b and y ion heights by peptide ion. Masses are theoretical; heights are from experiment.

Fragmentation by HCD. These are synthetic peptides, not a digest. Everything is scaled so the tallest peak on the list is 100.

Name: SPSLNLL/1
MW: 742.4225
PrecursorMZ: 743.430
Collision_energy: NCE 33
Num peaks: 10
132.102 2 y1
185.092 57 b2
245.186 13 y2
272.124 77 b3
359.229 6 y3
385.208 32 b4
472.313 3 y4
499.251 100 b5
612.335 71 b6
656.398 11 y6

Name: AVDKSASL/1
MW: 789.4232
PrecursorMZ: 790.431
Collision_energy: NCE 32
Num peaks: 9
171.113 35 b2
219.134 13 y2
286.140 42 b3
414.235 55 b4
501.267 100 b5
505.298 44 y5
572.304 83 b6
620.325 41 y6
659.336 40 b7

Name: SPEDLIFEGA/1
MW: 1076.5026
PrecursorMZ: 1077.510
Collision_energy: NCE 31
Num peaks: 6
185.092 5 b2
314.135 13 b3
429.162 67 b4
542.246 100 b5
655.330 35 b6
802.398 6 b7